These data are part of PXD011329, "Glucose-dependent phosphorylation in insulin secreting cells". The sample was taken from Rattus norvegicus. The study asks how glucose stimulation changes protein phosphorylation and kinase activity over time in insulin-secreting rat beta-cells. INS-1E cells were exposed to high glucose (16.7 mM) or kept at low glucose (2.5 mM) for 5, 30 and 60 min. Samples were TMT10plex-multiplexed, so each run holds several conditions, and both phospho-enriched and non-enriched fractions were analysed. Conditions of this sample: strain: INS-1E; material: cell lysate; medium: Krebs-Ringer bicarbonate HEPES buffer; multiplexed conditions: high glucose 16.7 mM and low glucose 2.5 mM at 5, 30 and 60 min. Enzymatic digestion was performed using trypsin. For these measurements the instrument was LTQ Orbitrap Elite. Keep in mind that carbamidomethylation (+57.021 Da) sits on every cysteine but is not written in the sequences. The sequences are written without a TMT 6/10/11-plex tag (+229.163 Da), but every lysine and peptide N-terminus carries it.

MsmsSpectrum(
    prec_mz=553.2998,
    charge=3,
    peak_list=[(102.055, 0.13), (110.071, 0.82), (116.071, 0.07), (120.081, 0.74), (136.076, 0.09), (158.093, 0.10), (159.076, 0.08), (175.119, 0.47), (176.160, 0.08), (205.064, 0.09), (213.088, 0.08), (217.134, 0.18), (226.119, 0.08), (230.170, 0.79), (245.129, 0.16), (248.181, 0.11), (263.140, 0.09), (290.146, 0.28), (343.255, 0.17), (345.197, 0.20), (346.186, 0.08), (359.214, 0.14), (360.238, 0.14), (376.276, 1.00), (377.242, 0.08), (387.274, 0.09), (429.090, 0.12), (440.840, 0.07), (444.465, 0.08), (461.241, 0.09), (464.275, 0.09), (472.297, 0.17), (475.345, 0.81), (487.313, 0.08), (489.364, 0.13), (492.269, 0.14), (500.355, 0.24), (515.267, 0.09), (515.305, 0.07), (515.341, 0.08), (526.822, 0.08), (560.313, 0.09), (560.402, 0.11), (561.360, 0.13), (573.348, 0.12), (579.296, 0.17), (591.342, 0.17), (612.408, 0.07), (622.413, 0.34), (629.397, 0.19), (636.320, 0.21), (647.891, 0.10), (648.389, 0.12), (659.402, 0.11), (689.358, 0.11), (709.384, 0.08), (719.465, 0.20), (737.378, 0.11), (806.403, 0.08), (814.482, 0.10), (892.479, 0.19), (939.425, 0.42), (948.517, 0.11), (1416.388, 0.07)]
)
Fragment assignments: {"376.276": "y1+ +K", "475.345": "y2+ +V", "622.413": "y3+ +F", "719.465": "y4+ +P", "360.238": "y4++", "345.197": "b1+ +D", "492.269": "b2+ +F", "579.296": "b3+ +S", "636.320": "b4+ +G", "939.425": "b7+ +TSD", "464.275": "a2+", "120.081": "immonium F", "230.170": "intact tag"}
Proposed sequence: DFSGTSDPFVK (confidence 0.99)
Mods: only the fixed ones; Elemental formula: C70[13C]8H118N14[15N]2O23; Theoretical neutral mass: 1656.8765 Da; Precursor error: +0.7 ppm; Explained intensity: 44%; Bonds covered: 8 of 10; Protein match: Synaptotagmin-7 (Syt7, Q62747); Location: 166-176; Observed mass: 1656.878 Da; Order not fixed by the main ion series: T5-D7